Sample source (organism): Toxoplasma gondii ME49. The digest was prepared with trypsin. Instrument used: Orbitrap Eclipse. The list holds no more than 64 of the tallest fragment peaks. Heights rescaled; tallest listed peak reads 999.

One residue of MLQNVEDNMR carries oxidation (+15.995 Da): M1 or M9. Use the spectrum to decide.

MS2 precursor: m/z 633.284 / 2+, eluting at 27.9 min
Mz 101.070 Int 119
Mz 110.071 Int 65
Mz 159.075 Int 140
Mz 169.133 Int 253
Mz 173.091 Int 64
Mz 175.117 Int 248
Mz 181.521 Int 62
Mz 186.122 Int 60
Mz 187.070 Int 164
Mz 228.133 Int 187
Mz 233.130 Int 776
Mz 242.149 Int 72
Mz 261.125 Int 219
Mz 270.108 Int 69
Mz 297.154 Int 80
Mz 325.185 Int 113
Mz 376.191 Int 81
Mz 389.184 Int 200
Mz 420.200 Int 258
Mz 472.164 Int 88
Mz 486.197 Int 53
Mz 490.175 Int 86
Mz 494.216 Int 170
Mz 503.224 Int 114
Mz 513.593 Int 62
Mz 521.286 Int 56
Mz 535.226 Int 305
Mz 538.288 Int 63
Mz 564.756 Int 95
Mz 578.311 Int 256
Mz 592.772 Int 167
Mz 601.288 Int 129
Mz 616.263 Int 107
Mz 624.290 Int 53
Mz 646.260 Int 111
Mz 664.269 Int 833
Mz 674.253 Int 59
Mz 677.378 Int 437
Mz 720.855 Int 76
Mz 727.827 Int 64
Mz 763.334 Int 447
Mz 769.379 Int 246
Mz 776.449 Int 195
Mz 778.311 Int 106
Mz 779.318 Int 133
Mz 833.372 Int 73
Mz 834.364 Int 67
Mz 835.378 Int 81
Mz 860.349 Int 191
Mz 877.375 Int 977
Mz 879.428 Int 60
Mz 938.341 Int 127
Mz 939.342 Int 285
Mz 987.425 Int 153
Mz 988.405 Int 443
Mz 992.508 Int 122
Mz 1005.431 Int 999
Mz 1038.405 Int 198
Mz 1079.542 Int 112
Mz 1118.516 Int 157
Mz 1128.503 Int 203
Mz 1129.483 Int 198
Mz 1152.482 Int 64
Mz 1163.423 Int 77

Assigned site M1: M(+15.99)LQNVEDNMR. The signal assigned to y(5) at 664.269, y(7) at 877.375 and y(8) at 1005.431 is compatible with M1 and not with M9.

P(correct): 0.99
Identified fragments: 101.070 -> Q immonium, 175.117 -> y(1), 233.130 -> a(2), 242.149 -> internal LQ, 261.125 -> b(2), 325.185 -> b(3)-64, 389.184 -> b(3), 420.200 -> y(3), 486.197 -> b(4)-17, 494.216 -> y(8)-18^2, 503.224 -> b(4), 535.226 -> y(4), 646.260 -> y(5)-18, 664.269 -> y(5), 763.334 -> y(6), 860.349 -> y(7)-17, 877.375 -> y(7), 987.425 -> y(8)-18, 988.405 -> y(8)-17, 1005.431 -> y(8), 1118.516 -> y(9)